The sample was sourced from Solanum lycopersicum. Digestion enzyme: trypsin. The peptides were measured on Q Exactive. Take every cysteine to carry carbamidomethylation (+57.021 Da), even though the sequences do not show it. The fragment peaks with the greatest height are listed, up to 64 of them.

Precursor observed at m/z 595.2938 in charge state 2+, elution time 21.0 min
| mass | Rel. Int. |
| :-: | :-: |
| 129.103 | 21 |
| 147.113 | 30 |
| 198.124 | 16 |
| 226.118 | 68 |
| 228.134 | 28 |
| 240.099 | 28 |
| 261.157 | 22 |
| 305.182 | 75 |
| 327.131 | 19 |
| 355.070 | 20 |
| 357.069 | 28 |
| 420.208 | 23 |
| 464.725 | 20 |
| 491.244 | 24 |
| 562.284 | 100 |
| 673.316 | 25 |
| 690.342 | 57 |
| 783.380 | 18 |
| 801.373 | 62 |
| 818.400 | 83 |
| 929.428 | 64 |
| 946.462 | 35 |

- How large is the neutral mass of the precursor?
  1188.573 Da, obtained as 2 × (m/z − 1.00728).

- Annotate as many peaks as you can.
  147.113 is y1, 305.182 is y3, 420.208 is y4, 491.244 is y5, 562.284 is y6, 690.342 is y7, 818.400 is y8, 946.462 is y9, 129.103 is y1-H2O, 673.316 is y7-NH3, 801.373 is y8-NH3, 929.428 is y9-NH3, 464.725 is y9-H2O 2+, 226.118 is b3-H2O, 228.134 is int(VQ)

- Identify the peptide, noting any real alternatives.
  GSVQQQAADSAK
Est. probability: 0.99

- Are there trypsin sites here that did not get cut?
  None present.

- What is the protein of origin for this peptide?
  RRM domain-containing protein (LOC101245856, A0A3Q7H1V1), residues 259 to 270.